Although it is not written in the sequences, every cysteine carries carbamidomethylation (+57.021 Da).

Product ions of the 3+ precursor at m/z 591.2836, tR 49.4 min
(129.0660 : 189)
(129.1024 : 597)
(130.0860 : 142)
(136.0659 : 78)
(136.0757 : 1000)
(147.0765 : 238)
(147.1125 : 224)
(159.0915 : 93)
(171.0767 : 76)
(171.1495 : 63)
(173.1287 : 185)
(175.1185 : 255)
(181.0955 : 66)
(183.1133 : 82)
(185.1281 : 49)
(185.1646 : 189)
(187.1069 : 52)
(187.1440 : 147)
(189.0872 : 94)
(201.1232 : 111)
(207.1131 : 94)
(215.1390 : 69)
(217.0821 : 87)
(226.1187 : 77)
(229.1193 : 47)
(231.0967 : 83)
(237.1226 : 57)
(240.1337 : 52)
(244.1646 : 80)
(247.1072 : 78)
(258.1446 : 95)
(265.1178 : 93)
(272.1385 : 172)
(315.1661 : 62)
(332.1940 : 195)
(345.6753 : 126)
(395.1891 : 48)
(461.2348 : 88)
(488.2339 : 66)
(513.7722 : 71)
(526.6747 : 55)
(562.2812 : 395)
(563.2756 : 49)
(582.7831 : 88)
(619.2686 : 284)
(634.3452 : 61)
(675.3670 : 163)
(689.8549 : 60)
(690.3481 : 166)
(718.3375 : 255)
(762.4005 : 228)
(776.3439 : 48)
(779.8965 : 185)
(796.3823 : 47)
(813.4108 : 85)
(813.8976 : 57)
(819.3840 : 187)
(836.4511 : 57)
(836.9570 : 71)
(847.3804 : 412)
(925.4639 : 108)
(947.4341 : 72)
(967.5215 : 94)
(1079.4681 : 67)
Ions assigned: y(1) 147.1125 | y(3) 332.1940 | y(4) 461.2348 | y(5) 562.2812 | y(6) 675.3670 | y(7) 762.4005 | y(8) 925.4639 | b(4) 488.2339 | b(5) 619.2686 | b(6) 718.3375 | b(7) 847.3804 | y(1)-H2O 129.1024 | y(1)-NH3 130.0860 | y(2)-NH3 258.1446 | y(3)-NH3 315.1661 | b(9)-H2O 1079.4681 | a(7) 819.3840 | SL-CO internal 173.1287 | SL-H2O internal 183.1133 | LT-CO internal 187.1440 | SL internal 201.1232 | LT internal 215.1390 | VE internal 229.1193 | TE internal 231.0967 | imm Y 136.0757
First choice: AMREMVEYSLTEGQK
Posterior probability: 99%
Close rivals: none close
Modifications: none; Formula: C74H122N20O26S2; Mass error: +0.5 ppm; Share of listed intensity explained: 59%; Precursor neutral mass: 1770.829 Da; Order taken from the database: A1-E4, G13-Q14

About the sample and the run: Digestion enzyme: trypsin. Instrument: Q Exactive; fragmentation: HCD.